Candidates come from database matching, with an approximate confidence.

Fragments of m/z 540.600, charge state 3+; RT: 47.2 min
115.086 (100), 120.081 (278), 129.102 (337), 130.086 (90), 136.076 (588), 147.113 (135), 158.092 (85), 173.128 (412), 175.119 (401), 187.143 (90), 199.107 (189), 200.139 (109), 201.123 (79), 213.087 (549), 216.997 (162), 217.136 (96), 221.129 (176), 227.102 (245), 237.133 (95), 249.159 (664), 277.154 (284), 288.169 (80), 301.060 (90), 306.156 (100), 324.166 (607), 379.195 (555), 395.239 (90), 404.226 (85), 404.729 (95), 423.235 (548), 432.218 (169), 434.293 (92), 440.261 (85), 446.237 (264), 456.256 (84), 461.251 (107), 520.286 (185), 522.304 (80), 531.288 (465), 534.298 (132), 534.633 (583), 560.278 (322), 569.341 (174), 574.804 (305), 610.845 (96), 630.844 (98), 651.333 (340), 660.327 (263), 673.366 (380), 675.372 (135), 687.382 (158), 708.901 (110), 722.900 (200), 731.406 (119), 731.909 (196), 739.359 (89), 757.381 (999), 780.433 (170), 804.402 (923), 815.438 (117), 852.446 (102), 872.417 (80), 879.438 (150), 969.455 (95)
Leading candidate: SVHVPMPDPEVQER
Confidence in the match: 99%
Mods: none
Chemical formula: C69H110N20O23S
Bonds covered: 10 of 13
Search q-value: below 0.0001
Protein: NKAP domain containing 1 (Nkapd1, E9PUQ3)
Neutral mass: 1618.778 Da
Residues the ladder does not order: S1-H3, Q12-E13
Matched peaks: 175.12 [y1 +R], 432.22 [y3 +QE], 531.29 [y4 +V], 660.33 [y5 +E], 757.38 [y6 +P], 379.20 [y6 2+], 872.42 [y7 +D], 969.46 [y8 +P], 324.17 [b3 +SVH], 423.24 [b4 +V], 520.29 [b5 +P], 651.33 [b6 +M], 158.09 [y1-NH3], 306.16 [b3-H2O], 395.24 [a4]

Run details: Origin (species): Mus musculus. Sample conditions: strain: NRAS-mutated mouse melanoma cells; material: cultured melanoma cells; medium: HAM F-12 with 10% fetal bovine serum; extract: anti-ARAF immunoprecipitation, on-bead tryptic digest. Digestion enzyme: trypsin. The fragmentation method was HCD, and the measurements were made on Q Exactive HF-X.